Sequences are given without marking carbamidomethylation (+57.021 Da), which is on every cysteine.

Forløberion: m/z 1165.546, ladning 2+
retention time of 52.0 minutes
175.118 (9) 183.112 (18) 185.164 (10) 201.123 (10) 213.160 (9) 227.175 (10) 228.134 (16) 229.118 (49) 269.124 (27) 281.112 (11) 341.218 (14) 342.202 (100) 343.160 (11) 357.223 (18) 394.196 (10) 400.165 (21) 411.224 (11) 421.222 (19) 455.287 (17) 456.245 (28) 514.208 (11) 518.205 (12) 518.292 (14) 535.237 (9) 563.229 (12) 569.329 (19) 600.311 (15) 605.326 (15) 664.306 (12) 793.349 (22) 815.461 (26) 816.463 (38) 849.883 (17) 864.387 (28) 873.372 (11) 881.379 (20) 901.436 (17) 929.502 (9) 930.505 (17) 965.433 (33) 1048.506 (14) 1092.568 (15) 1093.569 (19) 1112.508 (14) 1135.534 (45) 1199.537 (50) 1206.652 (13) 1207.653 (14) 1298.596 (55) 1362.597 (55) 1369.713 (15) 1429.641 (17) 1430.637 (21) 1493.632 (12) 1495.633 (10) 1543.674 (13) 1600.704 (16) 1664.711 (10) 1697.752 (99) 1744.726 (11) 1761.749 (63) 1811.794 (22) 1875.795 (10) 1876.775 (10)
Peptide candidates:
1. IDLLNPGNMYSFTAEQDM(ox)VR, 99%
Cleavages seen: 15 of 19
Order not fixed by the main ion series: I1-D2, G7-N8, Q16-D17, M18-V19
Explained peaks: y1+ 175.12; a2+ 201.12; int. LL 227.18; int. LN 228.13; b2+ 229.12; int. NPG 269.12; int. LLN 341.22; b3+ 342.20; y3-CH4SO+ 357.22; int. PGNM 400.17; y3+ 421.22; b4+ 455.29; int. DLLN 456.25; int. PGNMY 563.23; b5+ 569.33; y5-CH4SO+ 600.31; y5+ 664.31; y6+ 793.35; y7+ 864.39; y15++ 881.38; y8-CH4SO+ 901.44; y8+ 965.43; y9-CH4SO+ 1048.51; y9+ 1112.51; y10-CH4SO+ 1135.53; y10+ 1199.54; y11-CH4SO+ 1298.60; y11+ 1362.60; y12-CH4SO+ 1429.64; y12-CH4SO+ M+1 1430.64; y12+ 1493.63; y13-CH4SO+ 1543.67; y14-CH4SO+ 1600.70; y14+ 1664.71; y15-CH4SO+ 1697.75; y15-NH3+ 1744.73; y15+ 1761.75; y16-CH4SO+ 1811.79; y16+ 1875.80
Probably co-isolated: IVEGDDGCLYIYNPLSGLNSK, charge 2, m/z 1164.06; its peaks: b2+ 213.16; y5+ 518.29; y6+ 605.33; y8+ 815.46; y9+ 929.50; y10+ 1092.57

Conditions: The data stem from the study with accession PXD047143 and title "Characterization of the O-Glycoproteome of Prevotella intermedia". Taxon: Prevotella intermedia ATCC 25611 = DSM 20706. Proteolysis was carried out with trypsin. The mass spectrometer used for acquisition was Orbitrap Fusion Lumos.